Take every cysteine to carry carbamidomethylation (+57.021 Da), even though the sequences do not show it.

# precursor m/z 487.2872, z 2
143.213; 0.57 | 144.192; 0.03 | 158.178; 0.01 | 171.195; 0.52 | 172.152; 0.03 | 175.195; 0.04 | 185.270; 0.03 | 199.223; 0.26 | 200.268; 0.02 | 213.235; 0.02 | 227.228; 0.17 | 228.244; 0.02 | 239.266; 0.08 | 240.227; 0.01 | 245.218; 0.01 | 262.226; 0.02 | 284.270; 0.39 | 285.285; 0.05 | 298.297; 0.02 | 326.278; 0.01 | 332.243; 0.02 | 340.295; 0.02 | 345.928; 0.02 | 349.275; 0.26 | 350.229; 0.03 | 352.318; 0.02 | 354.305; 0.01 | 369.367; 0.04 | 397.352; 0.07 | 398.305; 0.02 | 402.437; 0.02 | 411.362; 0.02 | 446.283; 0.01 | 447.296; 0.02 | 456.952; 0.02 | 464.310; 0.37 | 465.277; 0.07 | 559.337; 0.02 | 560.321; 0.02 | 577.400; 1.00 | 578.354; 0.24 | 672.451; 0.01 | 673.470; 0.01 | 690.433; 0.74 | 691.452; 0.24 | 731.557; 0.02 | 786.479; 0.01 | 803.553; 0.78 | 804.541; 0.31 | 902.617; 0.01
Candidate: AVLLLDSSR 0.60
Measured neutral mass: 972.560 Da
Annotated peaks: nothing assigned

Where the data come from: Sample details: run type: standard. Dissociation method: HCD. Material: synthetic peptides.